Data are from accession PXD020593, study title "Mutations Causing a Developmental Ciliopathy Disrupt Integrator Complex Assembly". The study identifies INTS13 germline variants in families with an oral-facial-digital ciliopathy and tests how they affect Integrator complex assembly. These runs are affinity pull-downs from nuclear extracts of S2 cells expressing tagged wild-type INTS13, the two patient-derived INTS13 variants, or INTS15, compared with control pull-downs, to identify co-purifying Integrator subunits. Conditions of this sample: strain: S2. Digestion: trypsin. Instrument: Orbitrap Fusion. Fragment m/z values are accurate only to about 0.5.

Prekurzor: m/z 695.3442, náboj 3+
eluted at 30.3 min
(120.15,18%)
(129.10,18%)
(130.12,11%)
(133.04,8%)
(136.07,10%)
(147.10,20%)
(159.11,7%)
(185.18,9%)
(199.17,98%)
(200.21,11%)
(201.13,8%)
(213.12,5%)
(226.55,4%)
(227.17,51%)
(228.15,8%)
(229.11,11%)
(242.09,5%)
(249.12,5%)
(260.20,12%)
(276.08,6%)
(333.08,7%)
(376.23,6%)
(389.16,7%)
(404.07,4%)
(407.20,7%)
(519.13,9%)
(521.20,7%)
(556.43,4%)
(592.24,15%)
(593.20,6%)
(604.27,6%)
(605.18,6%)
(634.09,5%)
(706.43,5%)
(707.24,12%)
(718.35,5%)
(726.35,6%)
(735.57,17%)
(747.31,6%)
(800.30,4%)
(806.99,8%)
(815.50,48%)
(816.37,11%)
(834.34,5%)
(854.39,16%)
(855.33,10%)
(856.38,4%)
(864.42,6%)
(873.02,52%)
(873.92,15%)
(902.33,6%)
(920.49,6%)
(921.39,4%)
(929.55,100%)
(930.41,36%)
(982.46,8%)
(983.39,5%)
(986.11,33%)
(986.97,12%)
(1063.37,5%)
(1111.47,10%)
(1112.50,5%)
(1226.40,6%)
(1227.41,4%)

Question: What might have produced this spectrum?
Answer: {"ILLDC[Carbamidomethyl]GWDEKFDANFIK": "confident, 99%"}

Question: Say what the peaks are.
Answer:
- imm(F), 120.15
- y1-H2O, 129.10
- y1, 147.10
- imm(W), 159.11
- a2, 199.17
- b2, 227.17
- y2-H2O, 242.09
- y2, 260.20
- y3-H2O, 389.16
- y3, 407.20
- y4, 521.20
- y9^2+, 556.43
- y5, 592.24
- y5 isotope, 593.20
- y6, 707.24
- y12-H2O^2+, 726.35
- y12^2+, 735.57
- b12^2+, 747.31
- y13^2+, 815.50
- y7, 854.39
- y7 isotope, 855.33
- y14^2+, 873.02
- y15-H2O^2+, 920.49
- y15^2+, 929.55
- y8, 982.46
- y8 isotope, 983.39
- y16^2+, 986.11
- y9, 1111.47
- y9 isotope, 1112.50

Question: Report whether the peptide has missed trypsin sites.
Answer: Yes, 1: after K10.

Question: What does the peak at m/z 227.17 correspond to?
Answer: What appears at m/z 227.17 is b2, namely the first 2 residues (IL), charge 1+.

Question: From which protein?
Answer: Probable cleavage and polyadenylation specificity factor subunit 2 (Cpsf100, Q9V3D6, Drosophila melanogaster), residues 30 to 46.

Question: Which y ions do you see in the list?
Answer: y1, y2, y3, y4, y5, y6, y7, y8, y9, y12, y13, y14, y15 and y16.